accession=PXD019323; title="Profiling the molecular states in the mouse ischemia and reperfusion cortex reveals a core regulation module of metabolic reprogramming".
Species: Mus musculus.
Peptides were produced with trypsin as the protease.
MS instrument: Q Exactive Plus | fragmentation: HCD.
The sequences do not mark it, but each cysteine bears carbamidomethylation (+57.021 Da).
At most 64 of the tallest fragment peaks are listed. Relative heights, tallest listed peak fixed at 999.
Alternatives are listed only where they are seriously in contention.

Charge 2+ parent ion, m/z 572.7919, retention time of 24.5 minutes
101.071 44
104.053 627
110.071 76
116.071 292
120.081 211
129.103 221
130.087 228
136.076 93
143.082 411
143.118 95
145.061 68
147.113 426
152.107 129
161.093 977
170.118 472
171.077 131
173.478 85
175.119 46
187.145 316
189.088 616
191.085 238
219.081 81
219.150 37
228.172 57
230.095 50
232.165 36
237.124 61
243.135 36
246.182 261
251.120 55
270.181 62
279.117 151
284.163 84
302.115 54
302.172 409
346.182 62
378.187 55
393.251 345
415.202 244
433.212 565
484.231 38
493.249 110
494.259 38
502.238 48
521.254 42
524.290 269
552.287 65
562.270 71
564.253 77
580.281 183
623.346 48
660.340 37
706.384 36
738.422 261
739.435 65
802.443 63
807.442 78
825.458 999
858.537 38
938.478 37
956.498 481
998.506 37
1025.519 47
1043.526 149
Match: TSMSK(+86.04)MFVK
Est. probability: 90%
Elemental formula: C50H85N11O15S2
Monoisotopic mass: 1143.5668 Da
Intensity explained: 74%
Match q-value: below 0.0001
Source protein: Sarcoplasmic/endoplasmic reticulum calcium ATPase 2 (Atp2a2, O55143)
Taxon: Mus musculus
Observed mass: 1143.569 Da
Residues whose order the peaks leave open: none
Labelled peaks:
101.071 44 unassigned
104.053 627 immonium M
110.071 76 unassigned
116.071 292 unassigned
120.081 211 immonium F
129.103 221 y(1)-H2O
130.087 228 y(1)-NH3
136.076 93 unassigned
143.082 411 unassigned
143.118 95 unassigned
145.061 68 unassigned
147.113 426 y(1)
152.107 129 unassigned
161.093 977 a(2)
170.118 472 unassigned
171.077 131 b(2)-H2O
173.478 85 unassigned
175.119 46 unassigned
187.145 316 unassigned
189.088 616 b(2)
191.085 238 SM-CO internal
219.081 81 SM internal
219.150 37 unassigned
228.172 57 y(2)-H2O
230.095 50 unassigned
232.165 36 unassigned
237.124 61 unassigned
243.135 36 unassigned
246.182 261 y(2)
251.120 55 MF-CO internal
270.181 62 unassigned
279.117 151 MF internal
284.163 84 SK(+86.04)-H2O internal
302.115 54 b(3)-H2O
302.172 409 SK(+86.04) internal
346.182 62 K(+86.04)M internal
378.187 55 MFV internal
393.251 345 y(3)
415.202 244 MSK(+86.04)-H2O internal
433.212 565 MSK(+86.04) internal
484.231 38 unassigned
493.249 110 K(+86.04)MF internal
494.259 38 unassigned
502.238 48 unassigned
521.254 42 unassigned
524.290 269 y(4)
552.287 65 unassigned
562.270 71 unassigned
564.253 77 MSK(+86.04)M internal
580.281 183 SK(+86.04)MF internal
623.346 48 unassigned
660.340 37 unassigned
706.384 36 unassigned
738.422 261 y(5)
739.435 65 unassigned
802.443 63 unassigned
807.442 78 y(6)-H2O
825.458 999 y(6)
858.537 38 unassigned
938.478 37 unassigned
956.498 481 y(7)
998.506 37 unassigned
1025.519 47 y(8)-H2O
1043.526 149 y(8)